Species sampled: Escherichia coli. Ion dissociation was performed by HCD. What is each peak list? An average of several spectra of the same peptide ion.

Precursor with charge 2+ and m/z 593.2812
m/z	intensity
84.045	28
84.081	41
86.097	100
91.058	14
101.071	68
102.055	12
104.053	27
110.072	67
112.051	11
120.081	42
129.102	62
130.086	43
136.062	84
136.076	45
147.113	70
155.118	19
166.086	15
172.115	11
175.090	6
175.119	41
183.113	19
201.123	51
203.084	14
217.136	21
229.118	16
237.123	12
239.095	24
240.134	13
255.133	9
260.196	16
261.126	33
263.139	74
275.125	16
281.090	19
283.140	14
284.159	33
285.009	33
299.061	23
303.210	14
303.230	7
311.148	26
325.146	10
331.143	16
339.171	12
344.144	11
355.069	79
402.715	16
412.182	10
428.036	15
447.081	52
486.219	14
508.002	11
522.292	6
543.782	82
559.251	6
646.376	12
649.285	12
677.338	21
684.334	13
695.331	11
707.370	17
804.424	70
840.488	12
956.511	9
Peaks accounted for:
147.113 y1 +K
522.292 y4 +EFV
707.370 y6 +GQ
804.424 y7 +P
402.715 y7^2
201.123 b2 +SL
129.102 y1-H2O
130.086 y1-NH3
183.113 b2-H2O
284.159 b3-H3PO4
695.331 b7-H3PO4
283.140 int(PGQ)
412.182 int(PGQE)
559.251 int(PGQEF)
84.045 imm(E-H2O)
84.081 imm(K-NH3)
86.097 imm(L/I)
101.071 imm(Q)
102.055 imm(E)
120.081 imm(F)
Sequence: SLT[+79.9663]PGQEFVK - 55%; or S[+79.9663]LTPGQEFVK - 40%
Taxon: Escherichia coli